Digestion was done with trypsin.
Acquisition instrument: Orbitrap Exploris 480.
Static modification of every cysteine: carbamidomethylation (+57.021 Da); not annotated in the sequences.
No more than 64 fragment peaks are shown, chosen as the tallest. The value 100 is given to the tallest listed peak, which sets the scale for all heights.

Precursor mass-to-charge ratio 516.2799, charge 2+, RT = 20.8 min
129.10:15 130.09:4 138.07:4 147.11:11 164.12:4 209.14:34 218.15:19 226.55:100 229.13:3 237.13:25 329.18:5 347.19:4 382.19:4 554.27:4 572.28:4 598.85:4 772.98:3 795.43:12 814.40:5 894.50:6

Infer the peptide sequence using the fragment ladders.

The precursor m/z of 516.2799 at charge 2+ translates to a neutral mass of 1030.545 Da.

y ions: C-terminus first, starting mass water plus a proton (19.018):
y1 147.11: +128.09 = K
y2 218.15: +71.04 = A
y3 347.19: +129.04 = E
y 795.43: +448.24 = a gap (residues unknown)
y 894.50: +99.07 = V
From the end of the y ladder to the whole peptide (MH+): 137.05 = H

b series, read from the N-terminus, beginning at a proton (1.007):
b2 237.13: +236.12 = maybe H + V; order not shown
b 572.28: +335.15 = a gap (residues unknown)
b 814.40: +242.12 = maybe E + L/I, or K + N, or N + Q; order not shown
From the final b ion to the full peptide (MH+, water subtracted): 199.14 = maybe A + K; order not shown

Across the two ladders, b 572.28 to the complement of y 347.19: 113.09 = L/I

What the steps support is HV{335.15}LEAK; they leave the rest open. Each L may be isoleucine.

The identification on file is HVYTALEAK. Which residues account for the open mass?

335.15 = YTA (calculated 335.148)
The whole peptide comes to 1030.545 Da, against 1030.545 measured.

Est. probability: 99%
Explained peaks: y1-H2O at 129.10, y1-NH3 at 130.09, y1 at 147.11, a2 at 209.14, y2 at 218.15, b2 at 237.13, y3-H2O at 329.18, y3 at 347.19, b3-H2O at 382.19, b5-H2O at 554.27, b5 at 572.28, y7 at 795.43, b7 at 814.40, y8 at 894.50